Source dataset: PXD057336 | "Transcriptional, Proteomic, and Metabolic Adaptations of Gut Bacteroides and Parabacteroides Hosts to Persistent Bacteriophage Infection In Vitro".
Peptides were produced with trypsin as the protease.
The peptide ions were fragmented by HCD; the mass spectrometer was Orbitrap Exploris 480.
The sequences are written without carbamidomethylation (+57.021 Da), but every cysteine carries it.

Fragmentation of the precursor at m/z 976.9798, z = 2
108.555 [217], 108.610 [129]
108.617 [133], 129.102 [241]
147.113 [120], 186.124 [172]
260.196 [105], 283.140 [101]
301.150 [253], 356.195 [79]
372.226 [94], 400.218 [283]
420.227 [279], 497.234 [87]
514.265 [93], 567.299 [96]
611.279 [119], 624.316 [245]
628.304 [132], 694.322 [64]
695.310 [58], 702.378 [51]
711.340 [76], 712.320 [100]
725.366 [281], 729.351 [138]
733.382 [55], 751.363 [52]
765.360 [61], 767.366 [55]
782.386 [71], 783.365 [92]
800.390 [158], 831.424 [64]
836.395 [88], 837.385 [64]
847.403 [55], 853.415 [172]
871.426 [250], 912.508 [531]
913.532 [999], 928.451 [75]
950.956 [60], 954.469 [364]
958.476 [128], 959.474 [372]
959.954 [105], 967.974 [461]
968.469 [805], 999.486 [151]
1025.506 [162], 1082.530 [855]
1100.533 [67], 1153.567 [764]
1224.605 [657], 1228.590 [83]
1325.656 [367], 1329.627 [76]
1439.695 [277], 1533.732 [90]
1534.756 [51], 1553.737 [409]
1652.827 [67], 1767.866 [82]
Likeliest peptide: GKDVNNTAAGATQTGFCIK [very high]
PTMs: only the fixed ones; Formula: C81H133N25O29S; Theoretical neutral mass: 1951.9422 Da; Error: +1.5 ppm; Share of listed intensity explained: 73%; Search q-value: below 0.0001; From protein: RagB/SusD family nutrient uptake outer membrane protein (DWX27_16330, A0AAQ0LQN9); Location: 399-417; Order not fixed by the main ion series: G1-K2
Fragment ions: [(129.102, "y1-H2O"), (147.113, "y1"), (186.124, "b2"), (260.196, "y2"), (283.140, "b3-H2O"), (301.150, "b3"), (372.226, "a4"), (400.218, "b4"), (420.227, "y3"), (497.234, "b5-NH3"), (514.265, "b5"), (567.299, "y4"), (611.279, "b6-NH3"), (624.316, "y5"), (628.304, "b6"), (711.340, "b7-H2O"), (712.320, "b7-NH3"), (725.366, "y6"), (729.351, "b7"), (767.366, "b16++"), (782.386, "b8-H2O"), (783.365, "b8-NH3"), (800.390, "b8"), (836.395, "y7-NH3"), (853.415, "y7"), (871.426, "b9"), (928.451, "b10"), (954.469, "y8"), (967.974, "prec-H2O++"), (968.469, "prec-NH3++"), (999.486, "b11"), (1025.506, "y9"), (1082.530, "y10"), (1100.533, "b12"), (1153.567, "y11"), (1224.605, "y12"), (1228.590, "b13"), (1325.656, "y13"), (1329.627, "b14"), (1439.695, "y14"), (1533.732, "b16"), (1553.737, "y15")]